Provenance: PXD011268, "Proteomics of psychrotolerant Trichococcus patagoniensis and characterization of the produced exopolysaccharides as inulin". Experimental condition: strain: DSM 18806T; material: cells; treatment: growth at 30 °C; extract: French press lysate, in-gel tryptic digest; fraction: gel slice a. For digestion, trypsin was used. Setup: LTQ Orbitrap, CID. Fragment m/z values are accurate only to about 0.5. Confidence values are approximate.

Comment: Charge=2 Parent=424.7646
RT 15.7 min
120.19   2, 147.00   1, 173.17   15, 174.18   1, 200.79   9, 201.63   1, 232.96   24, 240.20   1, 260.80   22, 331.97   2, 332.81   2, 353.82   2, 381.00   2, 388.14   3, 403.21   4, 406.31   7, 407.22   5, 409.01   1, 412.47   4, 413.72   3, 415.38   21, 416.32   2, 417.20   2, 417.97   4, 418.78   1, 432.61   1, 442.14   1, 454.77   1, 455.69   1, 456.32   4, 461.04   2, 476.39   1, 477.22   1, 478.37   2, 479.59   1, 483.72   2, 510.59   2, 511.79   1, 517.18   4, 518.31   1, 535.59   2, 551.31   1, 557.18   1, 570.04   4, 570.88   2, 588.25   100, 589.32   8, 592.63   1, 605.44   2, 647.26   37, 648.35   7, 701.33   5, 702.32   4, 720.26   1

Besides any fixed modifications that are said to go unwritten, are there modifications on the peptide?
No.

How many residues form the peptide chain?
It has 7 residues.

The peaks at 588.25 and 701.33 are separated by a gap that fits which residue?
Gap: 113.08 | Match: leucine or isoleucine (L/I) | Residue mass: 113.08

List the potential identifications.
FIAEKIK [near certain, 99%]

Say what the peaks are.
232.96 -> a2; 388.14 -> y3; 415.38 -> prec-H2O²⁺; 517.18 -> y4; 518.31 -> y4+i; 588.25 -> y5; 701.33 -> y6; 702.32 -> b6

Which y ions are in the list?
y3, y4, y5 and y6.